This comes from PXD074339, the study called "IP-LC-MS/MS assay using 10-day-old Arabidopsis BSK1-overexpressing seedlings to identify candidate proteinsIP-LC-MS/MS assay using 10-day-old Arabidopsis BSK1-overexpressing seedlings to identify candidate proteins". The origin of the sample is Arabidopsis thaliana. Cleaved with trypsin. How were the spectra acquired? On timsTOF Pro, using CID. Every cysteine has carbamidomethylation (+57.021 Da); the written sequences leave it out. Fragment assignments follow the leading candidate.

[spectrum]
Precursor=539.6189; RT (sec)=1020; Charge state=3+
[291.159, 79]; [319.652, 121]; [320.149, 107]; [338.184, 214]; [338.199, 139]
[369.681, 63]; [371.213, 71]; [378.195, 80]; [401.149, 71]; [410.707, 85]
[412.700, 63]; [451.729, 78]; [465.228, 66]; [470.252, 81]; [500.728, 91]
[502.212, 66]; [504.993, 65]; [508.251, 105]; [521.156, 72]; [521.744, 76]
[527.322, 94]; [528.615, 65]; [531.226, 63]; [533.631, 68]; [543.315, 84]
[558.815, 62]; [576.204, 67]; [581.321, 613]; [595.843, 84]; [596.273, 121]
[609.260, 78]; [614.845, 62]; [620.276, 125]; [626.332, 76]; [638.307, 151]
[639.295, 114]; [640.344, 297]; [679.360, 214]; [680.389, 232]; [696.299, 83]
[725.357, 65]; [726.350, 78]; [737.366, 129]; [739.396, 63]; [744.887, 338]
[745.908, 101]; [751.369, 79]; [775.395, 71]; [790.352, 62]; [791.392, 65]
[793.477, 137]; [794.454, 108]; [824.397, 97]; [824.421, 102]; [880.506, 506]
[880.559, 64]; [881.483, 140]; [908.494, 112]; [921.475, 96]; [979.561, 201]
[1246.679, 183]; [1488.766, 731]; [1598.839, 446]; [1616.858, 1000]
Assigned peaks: y2 = 338.184; y4 = 581.321; y4²⁺ = 291.159; y5 = 680.389; y6 = 793.477; y7 = 880.506; y8 = 979.561; y9²⁺ = 558.815; y12 = 1488.766; y12²⁺ = 744.887; b5 = 638.307; b5²⁺ = 319.652; b6 = 737.366; b7 = 824.397; b7²⁺ = 412.700; b11²⁺ = 640.344; y11-NH3²⁺ = 679.360; b5-H2O = 620.276; prec = 1616.858
What it could be:
#1 KNEEHVSLVKDYR, probability 99%
Modified residues: none
Molecular formula: C70H113N21O23
Explained intensity: 56%
Bond coverage: 8 of 12
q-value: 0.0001
Organism: Arabidopsis thaliana
Residues whose order the peaks leave open: N2-E4, K10-D11, Y12-R13